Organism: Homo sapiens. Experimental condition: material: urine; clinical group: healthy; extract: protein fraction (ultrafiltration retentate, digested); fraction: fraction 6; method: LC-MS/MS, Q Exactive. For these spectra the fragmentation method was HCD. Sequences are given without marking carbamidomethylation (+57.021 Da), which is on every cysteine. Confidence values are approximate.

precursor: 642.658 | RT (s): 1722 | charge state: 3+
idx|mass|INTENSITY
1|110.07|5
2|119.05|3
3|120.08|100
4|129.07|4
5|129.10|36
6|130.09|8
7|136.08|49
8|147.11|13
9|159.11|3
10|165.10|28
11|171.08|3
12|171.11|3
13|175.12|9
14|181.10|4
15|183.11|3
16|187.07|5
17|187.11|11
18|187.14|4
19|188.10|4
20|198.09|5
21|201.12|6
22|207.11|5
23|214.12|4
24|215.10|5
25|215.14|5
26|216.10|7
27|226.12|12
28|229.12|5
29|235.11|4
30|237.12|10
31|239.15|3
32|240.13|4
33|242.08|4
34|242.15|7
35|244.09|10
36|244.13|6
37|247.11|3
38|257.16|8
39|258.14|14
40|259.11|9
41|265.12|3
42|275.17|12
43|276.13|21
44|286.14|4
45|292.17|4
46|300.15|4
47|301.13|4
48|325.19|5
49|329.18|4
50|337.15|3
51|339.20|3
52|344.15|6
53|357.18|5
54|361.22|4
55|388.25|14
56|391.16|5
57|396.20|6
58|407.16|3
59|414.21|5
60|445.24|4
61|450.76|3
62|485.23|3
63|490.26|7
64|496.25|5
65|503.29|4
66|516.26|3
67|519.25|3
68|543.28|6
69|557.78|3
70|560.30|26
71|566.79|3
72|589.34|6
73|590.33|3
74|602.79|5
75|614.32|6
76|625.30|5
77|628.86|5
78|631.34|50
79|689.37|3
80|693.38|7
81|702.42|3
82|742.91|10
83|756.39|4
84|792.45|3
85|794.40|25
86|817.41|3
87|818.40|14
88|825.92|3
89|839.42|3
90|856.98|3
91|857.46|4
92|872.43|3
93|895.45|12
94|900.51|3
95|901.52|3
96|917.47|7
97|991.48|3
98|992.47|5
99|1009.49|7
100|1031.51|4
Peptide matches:
1. FQDKLGEVNTYAGDLQK (99%)
Modified residues: none
Theoretical neutral mass: 1924.9531 Da
Bond coverage: 12 of 16
From protein: Apolipoprotein A-IV (APOA4, P06727)
Taxon: Homo sapiens
Order not fixed by the main ion series: F1-Q2, L5-E7, G13-D14
Explained peaks: 120.08 immonium F | 129.07 int. AG | 129.10 y1-H2O+ | 130.09 y1-NH3+ | 136.08 immonium Y | 147.11 y1+ | 171.11 int. LG | 187.07 int. GE | 188.10 int. NT-CO | 198.09 int. NT-H2O | 201.12 int. EV-CO | 207.11 int. YA-CO | 214.12 int. VN | 216.10 int. NT | 229.12 int. EV | 235.11 int. YA | 237.12 int. TY-CO | 242.15 int. LQ | 244.09 int. QD | 244.13 int. DK | 247.11 int. TY-H2O | 257.16 y2-H2O+ | 258.14 y2-NH3+ | 259.11 b2-NH3+ | 265.12 int. TY | 275.17 y2+ | 276.13 b2+ | 286.14 int. GEV | 300.15 int. LGE | 357.18 int. DLQ | 388.25 y3+ | 391.16 b3+ | 407.16 int. YAGD | 496.25 y9-H2O++ | 516.26 b9++ | 519.25 b4+ | 543.28 y5-NH3+ | 557.78 b10-H2O++ | 560.30 y5+ | 566.79 b10++ | 631.34 y6+ | 794.40 y7+ | 818.40 b7+ | 825.92 y15++ | 895.45 y8+ | 917.47 b8+ | 991.48 y9-H2O+ | 992.47 y9-NH3+ | 1009.49 y9+ | 1031.51 b9+